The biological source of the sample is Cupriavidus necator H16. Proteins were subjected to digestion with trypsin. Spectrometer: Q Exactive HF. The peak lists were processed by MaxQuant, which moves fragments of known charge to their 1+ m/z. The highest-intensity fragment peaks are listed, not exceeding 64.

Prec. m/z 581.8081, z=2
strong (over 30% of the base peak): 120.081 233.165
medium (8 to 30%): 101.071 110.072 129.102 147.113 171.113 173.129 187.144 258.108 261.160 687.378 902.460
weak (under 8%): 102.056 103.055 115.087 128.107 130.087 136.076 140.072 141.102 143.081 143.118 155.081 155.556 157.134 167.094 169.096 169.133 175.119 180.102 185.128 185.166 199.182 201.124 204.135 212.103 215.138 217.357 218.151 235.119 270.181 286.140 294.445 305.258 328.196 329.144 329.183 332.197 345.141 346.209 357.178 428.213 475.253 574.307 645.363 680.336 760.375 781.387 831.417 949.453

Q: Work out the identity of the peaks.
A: 147.113 (y1); 218.151 (y2); 346.209 (y3); 475.253 (y4); 645.363 (y6); 760.375 (y7); 831.417 (y8); 902.460 (y9); 261.160 (b2); 332.197 (b3); 129.102 (y1-H2O); 130.087 (y1-NH3); 201.124 (y2-NH3); 328.196 (y3-H2O); 329.183 (y3-NH3); 233.165 (a2); 115.087 (int. AA-CO); 143.081 (int. AA); 143.118 (int. AV-CO); 157.134 (int. LA-CO); 171.113 (int. AV); 185.128 (int. LA); 258.108 (int. EQ); 286.140 (int. DAV); 329.144 (int. EQA); 357.178 (int. VEQ); 428.213 (int. AVEQ); 101.071 (Imm-Q); 102.056 (Imm-E); 120.081 (Imm-F)

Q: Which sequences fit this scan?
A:
- FLAADAVEQAK | 99%

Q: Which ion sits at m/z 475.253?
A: Ion y4 is the peak at m/z 475.253: the last 4 residues (EQAK), charge 1+.